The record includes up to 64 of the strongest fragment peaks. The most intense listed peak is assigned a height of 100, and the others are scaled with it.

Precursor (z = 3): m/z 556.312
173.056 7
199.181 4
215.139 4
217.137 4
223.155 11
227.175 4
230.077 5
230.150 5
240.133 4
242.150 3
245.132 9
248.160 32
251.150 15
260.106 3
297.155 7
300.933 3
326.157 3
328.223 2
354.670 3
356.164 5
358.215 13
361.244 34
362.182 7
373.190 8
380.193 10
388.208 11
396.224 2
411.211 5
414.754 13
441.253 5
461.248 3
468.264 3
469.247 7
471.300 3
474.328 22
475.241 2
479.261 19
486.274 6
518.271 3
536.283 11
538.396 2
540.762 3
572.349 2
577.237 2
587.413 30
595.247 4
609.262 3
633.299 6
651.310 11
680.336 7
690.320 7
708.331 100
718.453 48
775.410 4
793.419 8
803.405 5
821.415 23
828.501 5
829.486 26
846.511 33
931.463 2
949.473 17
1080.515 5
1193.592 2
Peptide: HIEVGDGLQMLIITK, probability 99%
Elemental formula: C74H127N19O22S | Calculated monoisotopic mass: 1665.9124 Da | Intensity explained: 91% | Bonds covered: 12 of 14 | Precursor neutral mass: 1665.914 Da | Order not fixed by the main ion series: H1-I2, T14-K15
What each peak is:
173.056 internal GD
199.181 internal LI-28
215.139 internal IT
217.137 internal ML-28
223.155 a2
227.175 internal LI
230.077 internal GDG
230.150 y2-18
240.133 b4^2
242.150 internal LQ
245.132 internal ML
248.160 y2
251.150 b2
260.106 internal QM
326.157 b6^2
328.223 internal IIT
354.670 b7^2
358.215 internal MLI
361.244 y3
362.182 b3-18
373.190 internal LQM
380.193 b3
411.211 b8^2
414.754 y7-18^2
461.248 b4-18
471.300 y8-18^2
474.328 y4
475.241 b9^2
479.261 b4
486.274 internal LQML
518.271 b5-18
536.283 b5
540.762 b10^2
587.413 y5
633.299 b6-18
651.310 b6
680.336 a7
690.320 b7-18
708.331 b7
718.453 y6
793.419 a8
803.405 b8-18
821.415 b8
828.501 y7-18
829.486 y7-17
846.511 y7
931.463 b9-18
949.473 b9
1080.515 b10
1193.592 b11

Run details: Experimental condition: organism: Botrytis cinerea; strain: B05.10; material: mycelium; genotype: wild type; medium: YEPD; extract: anti-lactyllysine enriched tryptic peptides. Protein cleavage by trypsin. Instrument: Q Exactive HF (fragmentation by HCD).